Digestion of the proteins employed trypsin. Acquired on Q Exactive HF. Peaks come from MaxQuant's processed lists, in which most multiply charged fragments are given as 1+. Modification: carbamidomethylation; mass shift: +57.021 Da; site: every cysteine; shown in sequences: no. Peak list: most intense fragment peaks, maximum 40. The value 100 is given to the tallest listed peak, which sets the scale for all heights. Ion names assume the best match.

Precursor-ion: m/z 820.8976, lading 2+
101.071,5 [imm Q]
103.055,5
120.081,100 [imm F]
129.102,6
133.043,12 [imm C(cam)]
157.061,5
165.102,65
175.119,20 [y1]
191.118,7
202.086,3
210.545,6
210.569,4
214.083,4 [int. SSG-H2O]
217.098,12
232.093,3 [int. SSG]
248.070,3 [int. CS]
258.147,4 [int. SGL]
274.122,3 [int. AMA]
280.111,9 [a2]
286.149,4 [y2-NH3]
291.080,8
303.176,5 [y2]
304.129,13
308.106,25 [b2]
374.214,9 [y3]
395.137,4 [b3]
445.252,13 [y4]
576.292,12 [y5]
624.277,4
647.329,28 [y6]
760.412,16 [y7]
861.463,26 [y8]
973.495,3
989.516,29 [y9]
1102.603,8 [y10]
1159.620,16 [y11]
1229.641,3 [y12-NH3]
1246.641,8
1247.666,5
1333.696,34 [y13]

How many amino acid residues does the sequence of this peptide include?
The peptide is 15 residues long.

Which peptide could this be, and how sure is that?
FCSSGLQTIAMAAQR
ID confidence: very high, 99%

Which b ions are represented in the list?
b2 and b3.